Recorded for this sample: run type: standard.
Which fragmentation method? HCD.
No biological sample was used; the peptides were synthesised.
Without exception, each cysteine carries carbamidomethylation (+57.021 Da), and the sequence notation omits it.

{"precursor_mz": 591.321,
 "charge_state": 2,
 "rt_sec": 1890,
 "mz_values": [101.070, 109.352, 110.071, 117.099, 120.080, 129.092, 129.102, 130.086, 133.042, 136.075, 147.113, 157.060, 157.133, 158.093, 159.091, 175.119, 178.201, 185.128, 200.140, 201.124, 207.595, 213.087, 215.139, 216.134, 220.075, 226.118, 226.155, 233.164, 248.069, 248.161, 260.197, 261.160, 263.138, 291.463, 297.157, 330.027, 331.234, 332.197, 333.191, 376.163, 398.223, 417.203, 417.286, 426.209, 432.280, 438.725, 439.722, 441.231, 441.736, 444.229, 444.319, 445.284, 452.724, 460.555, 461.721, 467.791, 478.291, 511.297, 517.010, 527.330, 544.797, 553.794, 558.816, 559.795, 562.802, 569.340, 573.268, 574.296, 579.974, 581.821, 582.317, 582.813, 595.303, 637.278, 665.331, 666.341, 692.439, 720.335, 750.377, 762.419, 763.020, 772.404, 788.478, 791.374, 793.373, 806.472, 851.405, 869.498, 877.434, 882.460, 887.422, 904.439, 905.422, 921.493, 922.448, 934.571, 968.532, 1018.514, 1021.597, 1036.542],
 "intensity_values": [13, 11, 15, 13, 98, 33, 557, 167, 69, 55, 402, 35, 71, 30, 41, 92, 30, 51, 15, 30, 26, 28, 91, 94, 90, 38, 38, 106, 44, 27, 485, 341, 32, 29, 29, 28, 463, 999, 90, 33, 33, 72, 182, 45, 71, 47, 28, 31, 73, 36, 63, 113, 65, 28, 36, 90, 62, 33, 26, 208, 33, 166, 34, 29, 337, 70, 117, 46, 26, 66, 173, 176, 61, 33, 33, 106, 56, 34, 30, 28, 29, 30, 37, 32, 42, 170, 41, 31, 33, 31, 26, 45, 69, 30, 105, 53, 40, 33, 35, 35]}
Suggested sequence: CSKNFLTAIK, 99%
Calculated mass: 1180.6274 Da | Explained intensity: 43% | Residues the ladder does not order: none
Fragment matches: y1 +K at 147.11 | y2 +I at 260.20 | y3 +A at 331.23 | y4 +T at 432.28 | y6 +FL at 692.44 | y7 +N at 806.47 | y8 +K at 934.57 | y8^2+ at 467.79 | y9 +S at 1021.60 | y9^2+ at 511.30 | b2 +CS at 248.07 | b3 +K at 376.16 | b5 +NF at 637.28 | b7 +LT at 851.41 | b7^2+ at 426.21 | b8 +A at 922.45 | b8^2+ at 461.72 | y1-H2O at 129.10 | y1-NH3 at 130.09 | y7-H2O at 788.48 | b7-H2O^2+ at 417.20 | b8-H2O at 904.44 | b8-NH3 at 905.42 | b8-H2O^2+ at 452.72 | b9-NH3 at 1018.51 | a1 at 133.04 | a2 at 220.08 | p-H2O^2+ at 582.32 | p-NH3^2+ at 582.81 | F immonium at 120.08